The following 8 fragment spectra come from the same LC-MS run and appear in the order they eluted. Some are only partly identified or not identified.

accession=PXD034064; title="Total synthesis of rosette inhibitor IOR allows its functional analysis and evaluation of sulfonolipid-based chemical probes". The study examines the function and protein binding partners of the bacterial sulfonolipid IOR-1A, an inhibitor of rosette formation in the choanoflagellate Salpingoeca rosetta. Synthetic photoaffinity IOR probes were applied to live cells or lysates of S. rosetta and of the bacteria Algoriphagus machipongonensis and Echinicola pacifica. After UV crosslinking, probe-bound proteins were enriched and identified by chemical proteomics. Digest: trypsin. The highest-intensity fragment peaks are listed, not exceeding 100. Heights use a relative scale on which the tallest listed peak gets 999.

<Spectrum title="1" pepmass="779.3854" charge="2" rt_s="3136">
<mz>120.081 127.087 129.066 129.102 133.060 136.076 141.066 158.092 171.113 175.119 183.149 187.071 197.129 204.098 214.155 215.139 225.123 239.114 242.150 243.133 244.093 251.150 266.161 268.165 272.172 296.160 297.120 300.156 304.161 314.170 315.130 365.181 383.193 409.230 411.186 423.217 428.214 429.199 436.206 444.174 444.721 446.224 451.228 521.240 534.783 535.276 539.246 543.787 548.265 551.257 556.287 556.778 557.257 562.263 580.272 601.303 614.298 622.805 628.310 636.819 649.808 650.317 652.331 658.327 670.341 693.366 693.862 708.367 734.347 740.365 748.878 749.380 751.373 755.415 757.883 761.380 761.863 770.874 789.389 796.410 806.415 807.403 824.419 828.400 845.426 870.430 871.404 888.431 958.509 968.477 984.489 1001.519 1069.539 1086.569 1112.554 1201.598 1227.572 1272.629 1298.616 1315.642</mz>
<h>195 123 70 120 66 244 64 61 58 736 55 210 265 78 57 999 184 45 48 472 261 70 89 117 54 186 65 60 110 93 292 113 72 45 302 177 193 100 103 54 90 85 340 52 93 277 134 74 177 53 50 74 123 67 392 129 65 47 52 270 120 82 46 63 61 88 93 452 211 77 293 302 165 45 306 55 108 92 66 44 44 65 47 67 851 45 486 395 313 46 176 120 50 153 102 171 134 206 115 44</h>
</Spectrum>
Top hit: ELADQIHK[Carbamyl]EFER
Probability: 0.90
Also possible: none found
Modified residues: carbamylation on K8
Calculated mass: 1556.7583 Da
Matched intensity: 55%
Bonds covered: 10 of 11
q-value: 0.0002
Measured neutral mass: 1556.756 Da
Order taken from the database: E1-L2
Assignments:
| m/z | ion |
|---|---|
| 120.081 | imm F |
| 158.092 | y1-NH3 |
| 175.119 | y1 |
| 187.071 | int. AD |
| 214.155 | int. QI-CO |
| 215.139 | a2 |
| 225.123 | b2-H2O |
| 242.150 | int. QI |
| 243.133 | b2 |
| 244.093 | int. DQ |
| 251.150 | int. IH |
| 296.160 | b3-H2O |
| 300.156 | int. LAD |
| 304.161 | y2 |
| 314.170 | b3 |
| 315.130 | int. ADQ |
| 411.186 | b4-H2O |
| 428.214 | int. LADQ |
| 429.199 | b4 |
| 436.206 | y6-NH3++ |
| 444.721 | y6++ |
| 451.228 | y3 |
| 539.246 | b5-H2O |
| 556.287 | y8-H2O++ |
| 556.778 | y8-NH3++ |
| 557.257 | b5 |
| 562.263 | y4-H2O |
| 580.272 | y4 |
| 614.298 | y9-NH3++ |
| 622.805 | y9++ |
| 649.808 | y10-NH3++ |
| 652.331 | b6-H2O |
| 658.327 | y10++ |
| 670.341 | b6 |
| 734.347 | y5-NH3 |
| 751.373 | y5 |
| 770.874 | prec-NH3++ |
| 789.389 | b7-H2O |
| 807.403 | b7 |
| 870.430 | y6-H2O |
| 871.404 | y6-NH3 |
| 888.431 | y6 |
| 984.489 | y7-NH3 |
| 1001.519 | y7 |
| 1112.554 | y8-NH3 |
| 1227.572 | y9-NH3 |
| 1298.616 | y10-NH3 |
| 1315.642 | y10 |

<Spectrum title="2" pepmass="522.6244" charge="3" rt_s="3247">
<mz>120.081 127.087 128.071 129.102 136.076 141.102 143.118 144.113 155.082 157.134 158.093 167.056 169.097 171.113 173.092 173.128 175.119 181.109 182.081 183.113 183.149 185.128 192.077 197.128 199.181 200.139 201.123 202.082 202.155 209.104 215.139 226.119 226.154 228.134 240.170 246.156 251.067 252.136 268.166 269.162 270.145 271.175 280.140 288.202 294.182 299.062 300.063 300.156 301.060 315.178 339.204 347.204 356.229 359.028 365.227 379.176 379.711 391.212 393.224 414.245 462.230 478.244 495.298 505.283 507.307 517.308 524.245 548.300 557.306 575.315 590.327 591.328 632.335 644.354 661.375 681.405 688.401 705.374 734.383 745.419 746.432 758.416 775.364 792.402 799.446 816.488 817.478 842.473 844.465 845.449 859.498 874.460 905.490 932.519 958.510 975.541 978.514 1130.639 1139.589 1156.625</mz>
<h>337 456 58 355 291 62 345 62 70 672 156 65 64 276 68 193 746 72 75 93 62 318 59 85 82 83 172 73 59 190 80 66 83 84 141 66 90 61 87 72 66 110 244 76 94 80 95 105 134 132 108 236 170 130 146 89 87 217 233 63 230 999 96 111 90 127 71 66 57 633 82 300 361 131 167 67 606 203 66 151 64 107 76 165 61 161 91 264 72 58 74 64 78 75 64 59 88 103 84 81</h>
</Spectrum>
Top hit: LAAHPK[+43.0058]LSNLSCLR
Probability: 0.40
Also possible: none found
Measured neutral mass: 1564.851 Da
Assignments:
| m/z | ion |
|---|---|
| 157.134 | a2 |
| 158.093 | y1-NH3 |
| 175.119 | y1 |
| 185.128 | b2 |
| 271.175 | y2-NH3 |
| 280.140 | int. AAH |
| 288.202 | y2 |
| 365.227 | a4 |
| 391.212 | y3 |
| 393.224 | b4 |
| 478.244 | y4 |
| 591.328 | y5 |
| 644.354 | b6-NH3 |
| 661.375 | b6 |
| 705.374 | y6 |
| 792.402 | y7 |
| 844.465 | b8-NH3 |
| 905.490 | y8 |
| 958.510 | b9-NH3 |
| 975.541 | b9 |

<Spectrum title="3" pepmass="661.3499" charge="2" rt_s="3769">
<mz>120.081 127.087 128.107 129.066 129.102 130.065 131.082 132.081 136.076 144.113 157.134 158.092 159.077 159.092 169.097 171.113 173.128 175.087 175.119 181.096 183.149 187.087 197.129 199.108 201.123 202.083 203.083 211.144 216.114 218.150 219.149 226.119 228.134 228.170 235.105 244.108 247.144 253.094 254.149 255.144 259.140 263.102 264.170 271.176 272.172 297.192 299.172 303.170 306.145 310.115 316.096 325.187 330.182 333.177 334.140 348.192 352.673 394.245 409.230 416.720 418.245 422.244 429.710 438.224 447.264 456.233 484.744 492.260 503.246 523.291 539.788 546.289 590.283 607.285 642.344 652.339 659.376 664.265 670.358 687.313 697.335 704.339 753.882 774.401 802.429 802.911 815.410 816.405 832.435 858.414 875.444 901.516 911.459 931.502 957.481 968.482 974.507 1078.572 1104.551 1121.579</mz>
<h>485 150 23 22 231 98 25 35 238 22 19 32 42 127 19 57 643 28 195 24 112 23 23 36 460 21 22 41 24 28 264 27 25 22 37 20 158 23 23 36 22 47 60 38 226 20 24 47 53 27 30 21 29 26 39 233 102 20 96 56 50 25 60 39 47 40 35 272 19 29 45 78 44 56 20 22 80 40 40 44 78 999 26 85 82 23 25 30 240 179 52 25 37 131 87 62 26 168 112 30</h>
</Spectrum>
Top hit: TVFVK[+43.0058]PDCLTR
Probability: 0.40
Also possible: none found
Measured neutral mass: 1320.685 Da
Assignments:
| m/z | ion |
|---|---|
| 120.081 | imm F |
| 158.092 | y1-NH3 |
| 173.128 | a2 |
| 175.119 | y1 |
| 201.123 | b2 |
| 219.149 | int. VF-CO |
| 247.144 | int. VF |
| 259.140 | y2-NH3 |
| 271.176 | int. VK[+43.0058] |
| 316.096 | int. PDC |
| 330.182 | b3-H2O |
| 348.192 | b3 |
| 352.673 | y6++ |
| 418.245 | int. FVK[+43.0058] |
| 429.710 | y7-NH3++ |
| 438.224 | y7++ |
| 447.264 | b4 |
| 492.260 | y4 |
| 607.285 | y5 |
| 652.339 | prec-H2O++ |
| 687.313 | y6-NH3 |
| 704.339 | y6 |
| 858.414 | y7-NH3 |
| 875.444 | y7 |
| 957.481 | y8-NH3 |
| 974.507 | y8 |
| 1104.551 | y9-NH3 |
| 1121.579 | y9 |

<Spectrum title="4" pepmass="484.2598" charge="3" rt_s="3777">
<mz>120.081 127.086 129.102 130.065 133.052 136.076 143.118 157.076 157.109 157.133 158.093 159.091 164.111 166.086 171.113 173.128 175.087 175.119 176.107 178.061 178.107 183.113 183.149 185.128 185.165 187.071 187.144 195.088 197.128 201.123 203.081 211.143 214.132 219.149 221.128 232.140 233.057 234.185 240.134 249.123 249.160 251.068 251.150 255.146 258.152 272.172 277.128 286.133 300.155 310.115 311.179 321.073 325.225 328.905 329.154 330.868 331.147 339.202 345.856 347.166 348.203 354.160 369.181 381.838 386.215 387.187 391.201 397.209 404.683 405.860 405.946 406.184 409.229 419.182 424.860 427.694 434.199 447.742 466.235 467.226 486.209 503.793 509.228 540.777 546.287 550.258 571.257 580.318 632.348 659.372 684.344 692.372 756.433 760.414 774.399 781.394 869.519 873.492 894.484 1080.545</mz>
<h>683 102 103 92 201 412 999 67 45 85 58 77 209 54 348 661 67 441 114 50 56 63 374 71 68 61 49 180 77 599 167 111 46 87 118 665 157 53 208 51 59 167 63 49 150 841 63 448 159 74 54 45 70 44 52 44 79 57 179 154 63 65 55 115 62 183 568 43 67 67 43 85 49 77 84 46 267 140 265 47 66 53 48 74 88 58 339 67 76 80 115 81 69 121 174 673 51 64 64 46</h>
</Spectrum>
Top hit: GLSLADIPIHSN[Deamidated]GR
Probability: 0.99
Also possible: none found
Modified residues: deamidation on N12
Calculated mass: 1449.7576 Da
Matched intensity: 40%
Bonds covered: 10 of 13
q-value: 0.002
Measured neutral mass: 1449.758 Da
Order taken from the database: G1-L2, S3-L4, A5-D6
Assignments:
| m/z | ion |
|---|---|
| 143.118 | a2 |
| 157.109 | y1-H2O |
| 158.093 | y1-NH3 |
| 171.113 | b2 |
| 175.119 | y1 |
| 214.132 | y2-H2O |
| 232.140 | y2 |
| 240.134 | b3-H2O |
| 277.128 | y5-H2O++ |
| 286.133 | y5++ |
| 300.155 | int. LAD |
| 329.154 | y3-H2O |
| 347.166 | y3 |
| 348.203 | int. PIH |
| 387.187 | int. SLAD |
| 391.201 | y7++ |
| 397.209 | int. ADIP |
| 434.199 | y4 |
| 447.742 | y8++ |
| 540.777 | y10++ |
| 550.258 | int. PIHSN[Deamidated] |
| 571.257 | y5 |
| 684.344 | y6 |
| 781.394 | y7 |
| 894.484 | y8 |
| 1080.545 | y10 |

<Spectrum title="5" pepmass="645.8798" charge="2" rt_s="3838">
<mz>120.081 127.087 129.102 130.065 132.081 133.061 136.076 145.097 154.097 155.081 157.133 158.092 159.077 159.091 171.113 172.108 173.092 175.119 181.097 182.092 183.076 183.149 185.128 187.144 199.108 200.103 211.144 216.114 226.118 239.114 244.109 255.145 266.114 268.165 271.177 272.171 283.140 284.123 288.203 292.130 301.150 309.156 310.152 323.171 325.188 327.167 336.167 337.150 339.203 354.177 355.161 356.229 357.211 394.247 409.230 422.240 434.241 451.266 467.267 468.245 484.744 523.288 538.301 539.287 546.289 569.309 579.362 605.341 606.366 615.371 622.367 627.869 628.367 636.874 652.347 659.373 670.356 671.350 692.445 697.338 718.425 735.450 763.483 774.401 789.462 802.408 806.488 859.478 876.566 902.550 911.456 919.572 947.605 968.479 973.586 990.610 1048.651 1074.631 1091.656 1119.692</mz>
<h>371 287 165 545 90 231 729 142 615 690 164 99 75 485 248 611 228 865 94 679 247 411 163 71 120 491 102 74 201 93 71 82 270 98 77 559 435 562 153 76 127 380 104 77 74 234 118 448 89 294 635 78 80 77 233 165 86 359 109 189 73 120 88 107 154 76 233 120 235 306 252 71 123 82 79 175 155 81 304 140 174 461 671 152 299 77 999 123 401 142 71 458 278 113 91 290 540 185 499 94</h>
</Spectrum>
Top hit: QATALALK[Carbamyl]YIR
Probability: 0.90
Also possible: none found
Modified residues: carbamylation on K8
Calculated mass: 1289.7456 Da
Matched intensity: 50%
Bonds covered: 9 of 10
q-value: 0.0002
Measured neutral mass: 1289.745 Da
Order taken from the database: Q1-A2
Assignments:
| m/z | ion |
|---|---|
| 136.076 | imm Y |
| 145.097 | int. AT-CO |
| 155.081 | int. AT-H2O |
| 157.133 | int. AL-CO |
| 158.092 | y1-NH3 |
| 172.108 | a2 |
| 173.092 | int. AT |
| 175.119 | y1 |
| 182.092 | b2-H2O |
| 183.076 | b2-NH3 |
| 185.128 | int. AL |
| 200.103 | b2 |
| 271.177 | y2-NH3 |
| 283.140 | b3-H2O |
| 284.123 | b3-NH3 |
| 288.203 | y2 |
| 301.150 | b3 |
| 354.177 | b4-H2O |
| 355.161 | b4-NH3 |
| 356.229 | int. ALK[Carbamyl] |
| 357.211 | int. ATAL |
| 434.241 | y3-NH3 |
| 451.266 | y3 |
| 468.245 | b5-NH3 |
| 538.301 | b6-H2O |
| 539.287 | b6-NH3 |
| 605.341 | y4-NH3 |
| 622.367 | y4 |
| 636.874 | prec-H2O++ |
| 718.425 | y5-NH3 |
| 735.450 | y5 |
| 789.462 | y6-NH3 |
| 806.488 | y6 |
| 902.550 | y7-NH3 |
| 919.572 | y7 |
| 973.586 | y8-NH3 |
| 990.610 | y8 |
| 1074.631 | y9-NH3 |
| 1091.656 | y9 |

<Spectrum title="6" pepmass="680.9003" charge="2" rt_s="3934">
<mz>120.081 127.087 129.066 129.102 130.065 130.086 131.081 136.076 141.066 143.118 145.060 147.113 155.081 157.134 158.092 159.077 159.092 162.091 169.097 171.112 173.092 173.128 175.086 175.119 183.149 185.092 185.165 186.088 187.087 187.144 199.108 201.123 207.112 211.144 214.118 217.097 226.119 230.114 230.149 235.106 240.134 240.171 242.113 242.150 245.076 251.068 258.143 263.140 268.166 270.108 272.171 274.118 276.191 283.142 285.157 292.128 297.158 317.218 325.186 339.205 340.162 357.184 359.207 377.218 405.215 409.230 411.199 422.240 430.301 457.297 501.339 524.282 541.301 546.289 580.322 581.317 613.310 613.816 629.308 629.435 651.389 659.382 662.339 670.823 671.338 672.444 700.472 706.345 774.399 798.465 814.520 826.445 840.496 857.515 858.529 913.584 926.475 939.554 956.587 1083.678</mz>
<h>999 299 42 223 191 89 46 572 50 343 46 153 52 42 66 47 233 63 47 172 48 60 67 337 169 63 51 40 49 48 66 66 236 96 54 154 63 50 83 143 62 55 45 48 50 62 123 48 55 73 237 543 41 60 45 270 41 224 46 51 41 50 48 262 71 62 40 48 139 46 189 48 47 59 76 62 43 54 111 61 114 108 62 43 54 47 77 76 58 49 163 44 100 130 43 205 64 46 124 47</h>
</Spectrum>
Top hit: FSGIVNAK[Carbamyl]AIGLK
Probability: 0.85
Also possible: none found
Modified residues: carbamylation on K8
Calculated mass: 1359.7874 Da
Matched intensity: 40%
Bonds covered: 9 of 12
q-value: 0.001
Measured neutral mass: 1359.786 Da
Order taken from the database: F1-S2, N6-A7, G11-L12
Assignments:
| m/z | ion |
|---|---|
| 120.081 | imm F |
| 129.102 | y1-H2O |
| 130.086 | y1-NH3 |
| 147.113 | y1 |
| 207.112 | a2 |
| 217.097 | b2-H2O |
| 235.106 | b2 |
| 240.134 | int. SGI-H2O |
| 242.150 | int. AIG |
| 258.143 | int. SGI |
| 274.118 | b3-H2O |
| 285.157 | int. VNA |
| 292.128 | b3 |
| 317.218 | y3 |
| 377.218 | a4 |
| 405.215 | b4 |
| 430.301 | y4 |
| 501.339 | y5 |
| 672.444 | y6 |
| 840.496 | y8-NH3 |
| 857.515 | y8 |
| 939.554 | y9-NH3 |
| 956.587 | y9 |

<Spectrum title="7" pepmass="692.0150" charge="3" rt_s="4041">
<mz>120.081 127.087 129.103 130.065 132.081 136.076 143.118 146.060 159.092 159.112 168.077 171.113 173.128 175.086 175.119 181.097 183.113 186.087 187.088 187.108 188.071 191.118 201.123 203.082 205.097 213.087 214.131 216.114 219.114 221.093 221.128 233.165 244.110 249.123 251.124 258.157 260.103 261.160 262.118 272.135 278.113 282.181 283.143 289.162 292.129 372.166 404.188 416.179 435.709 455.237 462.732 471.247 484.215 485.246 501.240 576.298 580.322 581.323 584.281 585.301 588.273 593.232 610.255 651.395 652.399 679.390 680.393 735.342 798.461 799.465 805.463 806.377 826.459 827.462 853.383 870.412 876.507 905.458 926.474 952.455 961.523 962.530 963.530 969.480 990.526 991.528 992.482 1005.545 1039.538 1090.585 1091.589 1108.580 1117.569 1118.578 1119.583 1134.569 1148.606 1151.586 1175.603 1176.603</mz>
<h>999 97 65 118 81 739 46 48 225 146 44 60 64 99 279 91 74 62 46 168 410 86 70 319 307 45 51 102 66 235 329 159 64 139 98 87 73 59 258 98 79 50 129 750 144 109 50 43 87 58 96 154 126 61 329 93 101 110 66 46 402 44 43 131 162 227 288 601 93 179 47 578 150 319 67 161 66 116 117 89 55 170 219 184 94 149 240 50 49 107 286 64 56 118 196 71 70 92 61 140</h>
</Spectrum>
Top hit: FIGHEK[Carbamyl]DVLSVAFSPDNR
Probability: 0.90
Also possible: none found
Modified residues: carbamylation on K6
Calculated mass: 2073.0280 Da
Matched intensity: 37%
Bonds covered: 14 of 17
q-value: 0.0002
Measured neutral mass: 2073.023 Da
Order taken from the database: F1-I2, G3-H4, K6-D7
Assignments:
| m/z | ion |
|---|---|
| 120.081 | imm F |
| 175.119 | y1 |
| 233.165 | a2 |
| 251.124 | y4++ |
| 261.160 | b2 |
| 272.135 | y2-NH3 |
| 289.162 | y2 |
| 404.188 | y3 |
| 416.179 | int. EK[Carbamyl]D |
| 435.709 | b7++ |
| 455.237 | b4 |
| 484.215 | y4-NH3 |
| 485.246 | b8++ |
| 501.240 | y4 |
| 576.298 | b10-H2O++ |
| 584.281 | b5 |
| 585.301 | b10++ |
| 588.273 | y5 |
| 735.342 | y6 |
| 806.377 | y7 |
| 853.383 | b7-NH3 |
| 870.412 | b7 |
| 952.455 | b8-NH3 |
| 969.480 | b8 |
| 992.482 | y9 |
| 1151.586 | b10-H2O |

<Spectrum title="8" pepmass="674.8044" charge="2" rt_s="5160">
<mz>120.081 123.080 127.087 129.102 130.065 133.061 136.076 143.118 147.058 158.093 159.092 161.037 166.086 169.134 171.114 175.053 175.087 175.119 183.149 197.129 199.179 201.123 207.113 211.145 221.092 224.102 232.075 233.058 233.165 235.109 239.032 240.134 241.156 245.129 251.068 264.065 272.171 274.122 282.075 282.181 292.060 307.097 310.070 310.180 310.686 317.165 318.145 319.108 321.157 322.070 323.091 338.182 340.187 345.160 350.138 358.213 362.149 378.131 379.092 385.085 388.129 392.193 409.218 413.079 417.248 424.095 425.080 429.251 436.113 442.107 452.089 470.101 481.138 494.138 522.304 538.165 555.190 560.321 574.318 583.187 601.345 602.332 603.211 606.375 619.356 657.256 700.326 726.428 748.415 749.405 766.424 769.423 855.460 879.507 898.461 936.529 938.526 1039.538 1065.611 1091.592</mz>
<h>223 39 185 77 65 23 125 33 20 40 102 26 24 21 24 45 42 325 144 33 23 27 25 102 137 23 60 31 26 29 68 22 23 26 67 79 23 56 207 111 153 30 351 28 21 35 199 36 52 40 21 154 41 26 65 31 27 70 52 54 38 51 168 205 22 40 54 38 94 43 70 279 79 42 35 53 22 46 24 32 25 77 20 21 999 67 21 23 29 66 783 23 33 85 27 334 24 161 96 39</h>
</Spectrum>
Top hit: C[+47.9847]SACGLFPLAYR
Probability: 0.35
Also possible: none found
Measured neutral mass: 1347.594 Da
Assignments:
| m/z | ion |
|---|---|
| 120.081 | imm F |
| 136.076 | imm Y |
| 143.118 | int. GL-CO |
| 147.058 | int. AC-CO |
| 158.093 | y1-NH3 |
| 161.037 | int. CG |
| 171.114 | int. GL |
| 175.053 | int. AC |
| 175.119 | y1 |
| 183.149 | int. PL-CO |
| 207.113 | int. AY-CO |
| 211.145 | int. PL |
| 232.075 | int. ACG |
| 235.109 | int. AY |
| 239.032 | b2 |
| 245.129 | int. FP |
| 274.122 | int. CGL |
| 282.075 | a3 |
| 282.181 | int. PLA |
| 292.060 | b3-H2O |
| 310.070 | b3 |
| 319.108 | int. SACG |
| 321.157 | y2-NH3 |
| 338.182 | y2 |
| 345.160 | int. ACGL |
| 358.213 | int. LFP |
| 385.085 | a4 |
| 392.193 | y3-NH3 |
| 409.218 | y3 |
| 413.079 | b4 |
| 429.251 | int. FPLA |
| 442.107 | a5 |
| 452.089 | b5-H2O |
| 470.101 | b5 |
| 522.304 | y4 |
| 555.190 | a6 |
| 583.187 | b6 |
| 602.332 | y5-NH3 |
| 619.356 | y5 |
| 766.424 | y6 |
| 879.507 | y7 |
| 936.529 | y8 |
| 1039.538 | y9 |